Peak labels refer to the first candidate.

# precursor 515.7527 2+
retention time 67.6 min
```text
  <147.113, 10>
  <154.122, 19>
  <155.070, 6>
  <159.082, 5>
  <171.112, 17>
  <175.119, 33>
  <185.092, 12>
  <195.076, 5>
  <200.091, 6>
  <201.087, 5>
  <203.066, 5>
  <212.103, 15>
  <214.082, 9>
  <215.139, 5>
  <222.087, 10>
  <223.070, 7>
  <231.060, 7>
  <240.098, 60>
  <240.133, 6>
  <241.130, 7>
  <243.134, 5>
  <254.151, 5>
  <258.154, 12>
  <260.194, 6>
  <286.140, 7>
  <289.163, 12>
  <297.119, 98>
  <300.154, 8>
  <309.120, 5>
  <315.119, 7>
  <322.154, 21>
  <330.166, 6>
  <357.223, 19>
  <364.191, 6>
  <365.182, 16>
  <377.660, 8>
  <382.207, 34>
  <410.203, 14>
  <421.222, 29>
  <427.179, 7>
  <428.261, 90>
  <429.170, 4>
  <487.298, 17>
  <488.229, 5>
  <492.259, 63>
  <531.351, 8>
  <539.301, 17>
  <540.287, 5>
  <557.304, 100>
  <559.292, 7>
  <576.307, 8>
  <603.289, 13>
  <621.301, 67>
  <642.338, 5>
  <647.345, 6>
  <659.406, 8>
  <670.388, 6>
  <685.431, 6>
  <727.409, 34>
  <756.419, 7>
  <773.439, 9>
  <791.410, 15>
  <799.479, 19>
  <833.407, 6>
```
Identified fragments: 175.119 [y1 +R], 322.154 [y2 +M(+15.99)], 421.222 [y3 +V], 492.259 [y4 +A], 621.301 [y5 +E], 791.410 [y7 +GL], 240.098 [b2 +(-17.03)-QQ], 297.119 [b3 +G], 410.203 [b4 +L], 258.154 [y2-CH4SO], 357.223 [y3-CH4SO], 428.261 [y4-CH4SO], 557.304 [y5-CH4SO], 603.289 [y5-H2O], 670.388 [y6-CH4SO], 727.409 [y7-CH4SO], 222.087 [b2-H2O], 223.070 [b2-NH3], 212.103 [a2], 382.207 [a4], 171.112 [internal-GL], 201.087 [internal-EA], 215.139 [internal-LE-CO], 243.134 [internal-LE], 300.154 [internal-GLE]
Peptide: (-17.03)-QQGLEAVM(+15.99)R
Certainty: 99%
Runners-up: none in contention
Modified residues: cyclisation to pyroglutamate on the N-terminus and oxidation on M8
Formula: C42H71N13O15S
Monoisotopic mass: 1029.4913 Da
Bond coverage: 7 of 8
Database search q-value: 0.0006
Protein match: COP-II coat subunit (CHLRE_01g035850v5, A0A2K3E722)
Residues: 713-721
Organism: Chlamydomonas reinhardtii
Neutral mass: 1029.491 Da
Stretches of unproven order: Q1-Q2

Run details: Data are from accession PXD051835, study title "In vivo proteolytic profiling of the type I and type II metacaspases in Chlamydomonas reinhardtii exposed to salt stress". The sample was obtained from Chlamydomonas reinhardtii. The protease used was trypsin. MS2 spectra: HCD, acquired on Q Exactive HF.